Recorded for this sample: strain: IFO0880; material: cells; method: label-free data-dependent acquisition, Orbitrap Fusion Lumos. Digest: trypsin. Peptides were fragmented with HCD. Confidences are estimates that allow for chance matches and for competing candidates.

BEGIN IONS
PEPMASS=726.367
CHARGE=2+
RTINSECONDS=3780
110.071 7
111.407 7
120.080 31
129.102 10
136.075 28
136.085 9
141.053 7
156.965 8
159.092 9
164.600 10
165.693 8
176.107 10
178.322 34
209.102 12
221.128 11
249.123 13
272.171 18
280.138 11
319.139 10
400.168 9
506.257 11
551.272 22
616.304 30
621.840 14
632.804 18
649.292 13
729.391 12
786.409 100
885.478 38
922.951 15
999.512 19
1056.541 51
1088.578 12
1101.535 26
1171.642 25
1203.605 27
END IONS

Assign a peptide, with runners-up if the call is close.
{"FTFGNVGLSEQPR": "99%"}

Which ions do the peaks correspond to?
y2 272.17 | y5 616.30 | y6 729.39 | y7 786.41 | y8 885.48 | y9 999.51 | y10 1056.54 | y11 1203.61 | b2 249.12 | b6-17 649.29 | a2 221.13 | int. FGN 319.14 | immonium F 120.08

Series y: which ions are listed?
y2, y5, y6, y7, y8, y9, y10 and y11.

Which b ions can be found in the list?
b2.

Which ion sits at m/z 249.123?
mz=249.123; ion=b2; description=the first 2 residues (FT), charge 1+

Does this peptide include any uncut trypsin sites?
Missed sites: 0.